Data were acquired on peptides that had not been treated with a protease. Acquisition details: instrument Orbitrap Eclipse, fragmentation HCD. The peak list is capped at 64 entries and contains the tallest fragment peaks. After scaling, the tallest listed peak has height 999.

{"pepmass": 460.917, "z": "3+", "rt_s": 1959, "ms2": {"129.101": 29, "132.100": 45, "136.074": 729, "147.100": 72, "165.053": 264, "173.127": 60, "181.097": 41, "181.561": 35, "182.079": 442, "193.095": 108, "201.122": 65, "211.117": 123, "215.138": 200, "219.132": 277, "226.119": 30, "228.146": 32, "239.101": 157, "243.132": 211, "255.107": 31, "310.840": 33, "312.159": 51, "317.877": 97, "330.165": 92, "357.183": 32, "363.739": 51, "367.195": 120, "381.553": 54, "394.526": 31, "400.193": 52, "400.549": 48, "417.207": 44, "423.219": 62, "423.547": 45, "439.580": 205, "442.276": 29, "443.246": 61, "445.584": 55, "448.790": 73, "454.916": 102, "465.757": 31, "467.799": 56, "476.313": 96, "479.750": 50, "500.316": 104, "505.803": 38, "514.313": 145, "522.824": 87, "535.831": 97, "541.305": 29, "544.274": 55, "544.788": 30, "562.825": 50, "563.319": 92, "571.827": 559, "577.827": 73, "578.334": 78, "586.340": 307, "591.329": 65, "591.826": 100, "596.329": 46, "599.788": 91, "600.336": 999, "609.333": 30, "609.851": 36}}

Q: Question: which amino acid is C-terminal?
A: Tyrosine (Y).

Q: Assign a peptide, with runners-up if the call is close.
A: ARTLKRLGMDGY
Conf.: firm, 99%

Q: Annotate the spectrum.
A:
600.336	b11++
136.074	Y immonium
571.827	b10++
182.079	y1
215.138	int TL
239.101	y2
514.313	b9++
211.117	b2-NH3
454.916	precursor-H2O+++
591.826	b11-NH3++
563.319	b10-NH3++
448.790	b8++
591.329	b11-H2O++
363.739	b6++
562.825	b10-H2O++
505.803	b9-NH3++
228.146	b2
442.276	b4

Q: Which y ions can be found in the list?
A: y1 and y2.